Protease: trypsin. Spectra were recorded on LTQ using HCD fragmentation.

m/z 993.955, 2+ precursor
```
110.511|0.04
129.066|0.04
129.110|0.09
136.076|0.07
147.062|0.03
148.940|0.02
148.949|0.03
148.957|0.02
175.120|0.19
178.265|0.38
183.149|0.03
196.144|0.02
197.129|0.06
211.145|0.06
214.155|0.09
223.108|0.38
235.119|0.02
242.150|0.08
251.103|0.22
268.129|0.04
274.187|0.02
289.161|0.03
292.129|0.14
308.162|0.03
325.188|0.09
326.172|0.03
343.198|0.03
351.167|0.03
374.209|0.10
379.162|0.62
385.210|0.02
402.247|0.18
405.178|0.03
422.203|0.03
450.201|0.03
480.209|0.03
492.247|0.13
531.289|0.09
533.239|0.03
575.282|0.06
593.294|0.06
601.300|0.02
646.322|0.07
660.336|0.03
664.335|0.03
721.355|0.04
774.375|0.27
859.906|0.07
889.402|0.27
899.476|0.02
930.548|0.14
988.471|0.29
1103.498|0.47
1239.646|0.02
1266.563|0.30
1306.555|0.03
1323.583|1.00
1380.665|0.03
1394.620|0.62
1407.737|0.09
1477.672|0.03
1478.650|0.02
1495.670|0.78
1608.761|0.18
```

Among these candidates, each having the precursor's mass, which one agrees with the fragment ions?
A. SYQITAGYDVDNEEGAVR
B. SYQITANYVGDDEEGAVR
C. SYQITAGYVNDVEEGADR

SYQITAGYDVDNEEGAVR, candidate A. Compare the matched b and y ions: 20 for A, 14 for B and 13 for C.

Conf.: secure, 99%
Peak annotations: 175.12 (y1) | 274.19 (y2) | 402.25 (y4) | 531.29 (y5) | 660.34 (y6) | 774.38 (y7) | 889.40 (y8) | 988.47 (y9) | 1103.50 (y10) | 1266.56 (y11) | 1323.58 (y12) | 1394.62 (y13) | 1495.67 (y14) | 1608.76 (y15) | 251.10 (b2) | 379.16 (b3) | 492.25 (b4) | 593.29 (b5) | 664.34 (b6) | 721.36 (b7) | 1306.56 (y12-17) | 1478.65 (y14-17) | 859.91 (y16-18(2+)) | 575.28 (b5-18) | 646.32 (b6-18) | 223.11 (a2) | 351.17 (a3) | 129.07 (internal AG) | 214.16 (internal QI-28) | 242.15 (internal QI) | 292.13 (internal YQ) | 325.19 (internal QIT-18) | 343.20 (internal QIT) | 136.08 (immonium Y)